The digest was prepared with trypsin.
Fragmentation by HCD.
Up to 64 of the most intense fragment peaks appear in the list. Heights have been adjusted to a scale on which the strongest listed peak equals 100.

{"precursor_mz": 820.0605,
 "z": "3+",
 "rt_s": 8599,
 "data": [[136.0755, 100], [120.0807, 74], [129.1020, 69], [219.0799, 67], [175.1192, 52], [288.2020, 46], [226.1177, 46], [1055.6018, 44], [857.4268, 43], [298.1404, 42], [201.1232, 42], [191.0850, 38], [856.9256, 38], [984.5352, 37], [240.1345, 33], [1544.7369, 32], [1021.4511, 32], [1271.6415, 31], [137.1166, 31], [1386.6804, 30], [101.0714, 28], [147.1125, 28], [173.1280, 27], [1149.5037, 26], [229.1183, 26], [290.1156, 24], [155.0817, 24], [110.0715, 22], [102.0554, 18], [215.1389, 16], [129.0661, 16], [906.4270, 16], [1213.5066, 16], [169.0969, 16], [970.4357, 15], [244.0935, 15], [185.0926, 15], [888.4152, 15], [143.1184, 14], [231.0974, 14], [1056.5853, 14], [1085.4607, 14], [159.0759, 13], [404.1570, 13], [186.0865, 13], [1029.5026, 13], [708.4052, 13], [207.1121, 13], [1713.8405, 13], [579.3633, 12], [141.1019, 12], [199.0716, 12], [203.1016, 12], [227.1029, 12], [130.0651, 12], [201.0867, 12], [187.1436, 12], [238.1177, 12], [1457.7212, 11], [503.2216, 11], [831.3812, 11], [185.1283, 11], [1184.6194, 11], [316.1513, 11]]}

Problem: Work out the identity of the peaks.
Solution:
175.1192	y(1)
288.2020	y(2)
579.3633	y(4)
708.4052	y(5)
984.5352	y(7)
1055.6018	y(8)
1184.6194	y(9)
1271.6415	y(10)
1386.6804	y(11)
1457.7212	y(12)
1544.7369	y(13)
856.9256	y(15)^2
219.0799	b(2)
290.1156	b(3)
404.1570	b(4)
503.2216	b(5)
155.0817	b(2)-64
226.1177	b(3)-64
191.0850	a(2)
102.0554	immonium E
136.0755	immonium Y
857.4268	y(15)^2+i

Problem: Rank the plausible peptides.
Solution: M(ox)AANVENPASADSEAYIEKYLR [99%]

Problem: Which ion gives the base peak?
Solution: mz=136.0755; ion=immonium Y; description=the immonium ion of tyrosine